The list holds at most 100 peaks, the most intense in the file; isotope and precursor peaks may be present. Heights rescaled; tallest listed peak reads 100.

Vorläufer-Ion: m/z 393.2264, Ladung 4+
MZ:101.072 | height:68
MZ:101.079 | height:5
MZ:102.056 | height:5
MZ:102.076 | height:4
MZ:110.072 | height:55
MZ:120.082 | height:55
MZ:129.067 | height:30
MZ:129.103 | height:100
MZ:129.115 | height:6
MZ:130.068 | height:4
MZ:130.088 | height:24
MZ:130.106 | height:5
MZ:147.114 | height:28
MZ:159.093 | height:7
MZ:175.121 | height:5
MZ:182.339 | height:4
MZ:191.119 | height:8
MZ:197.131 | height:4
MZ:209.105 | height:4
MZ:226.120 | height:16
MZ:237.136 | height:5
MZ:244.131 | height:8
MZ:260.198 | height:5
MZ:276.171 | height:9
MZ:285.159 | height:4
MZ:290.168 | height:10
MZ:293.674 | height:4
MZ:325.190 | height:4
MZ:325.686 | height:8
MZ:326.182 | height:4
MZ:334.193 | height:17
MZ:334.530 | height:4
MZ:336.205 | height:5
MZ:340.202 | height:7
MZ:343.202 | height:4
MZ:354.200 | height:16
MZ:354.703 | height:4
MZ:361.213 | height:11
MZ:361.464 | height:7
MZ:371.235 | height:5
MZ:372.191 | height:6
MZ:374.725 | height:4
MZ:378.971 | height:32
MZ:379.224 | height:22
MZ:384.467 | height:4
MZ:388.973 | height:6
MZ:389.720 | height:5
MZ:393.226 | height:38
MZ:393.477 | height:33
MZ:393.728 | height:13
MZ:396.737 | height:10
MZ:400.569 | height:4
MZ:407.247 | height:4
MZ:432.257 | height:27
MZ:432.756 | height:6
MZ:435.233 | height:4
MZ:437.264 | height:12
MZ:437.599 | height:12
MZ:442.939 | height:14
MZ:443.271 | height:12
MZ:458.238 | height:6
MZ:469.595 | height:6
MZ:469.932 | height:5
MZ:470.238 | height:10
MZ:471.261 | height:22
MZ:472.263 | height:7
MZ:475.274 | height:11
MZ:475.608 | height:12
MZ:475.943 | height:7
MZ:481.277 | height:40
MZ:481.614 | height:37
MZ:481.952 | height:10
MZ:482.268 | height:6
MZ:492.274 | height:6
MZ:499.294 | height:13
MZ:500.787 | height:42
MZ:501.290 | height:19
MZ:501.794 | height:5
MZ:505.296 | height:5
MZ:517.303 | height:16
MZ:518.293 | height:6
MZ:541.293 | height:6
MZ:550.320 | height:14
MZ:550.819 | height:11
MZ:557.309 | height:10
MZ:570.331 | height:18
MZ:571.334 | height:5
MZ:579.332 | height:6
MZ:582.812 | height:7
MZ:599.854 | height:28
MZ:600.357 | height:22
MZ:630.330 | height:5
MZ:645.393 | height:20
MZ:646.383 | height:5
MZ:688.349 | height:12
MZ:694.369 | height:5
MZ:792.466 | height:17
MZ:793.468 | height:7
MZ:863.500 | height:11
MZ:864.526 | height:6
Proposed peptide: GADKVVHAFKEQLK
Confidence: almost certain
PTMs: none; Elemental formula: C71H116N20O20; Precursor error: +5.7 ppm; Backbone bonds with an ion: 12 of 13; From protein: NAD(P)H-dependent oxidoreductase subunit E (C3Y92_00825, A0A4P6HX88); Position in protein: 107-120; Precursor neutral mass: 1568.876 Da; Order taken from the database: E11-Q12
Fragment matches: 101.072 a2, 102.056 E immonium, 102.076 a2+i, 110.072 H immonium, 120.082 F immonium, 129.067 b2, 129.103 y1-18, 130.088 y1-17, 147.114 y1, 209.105 internal HA, 237.136 internal VH, 244.131 internal DK, 260.198 y2, 276.171 internal FK, 334.193 y8(3+), 334.530 y8(3+)+i, 336.205 internal VVH, 343.202 internal DKV, 354.200 b7(2+), 354.703 b7(2+)+i, 361.213 y12(4+), 361.464 y12(4+)+i, 371.235 y3-17, 372.191 b4, 378.971 y13(4+), 379.224 y13(4+)+i, 388.973 p-17(4+), 389.720 b8(2+), 393.226 p(4+), 393.477 p(4+)+i, 393.728 p(4+)+2i, 396.737 y6(2+), 432.257 y7(2+), 432.756 y7(2+)+i, 442.939 y11(3+), 443.271 y11(3+)+i, 471.261 b5, 472.263 b5+i, 481.277 y12(3+), 481.614 y12(3+)+i, 481.952 y12(3+)+2i, 492.274 y8-17(2+), 499.294 y4-18, 500.787 y8(2+), 501.290 y8(2+)+i, 501.794 y8(2+)+2i, 517.303 y4, 518.293 b10-18(2+), 550.320 y9(2+), 550.819 y9(2+)+i, 570.331 b6, 571.334 b6+i, 582.812 b11-18(2+), 599.854 y10(2+), 600.357 y10(2+)+i, 645.393 y5, 792.466 y6, 793.468 y6+i, 863.500 y7

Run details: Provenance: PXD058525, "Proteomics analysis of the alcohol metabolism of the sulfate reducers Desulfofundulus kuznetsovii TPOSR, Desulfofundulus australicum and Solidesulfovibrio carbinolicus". Proteins were cut into peptides with trypsin. Fragmentation was carried out by HCD, with Orbitrap Exploris 480 as the instrument.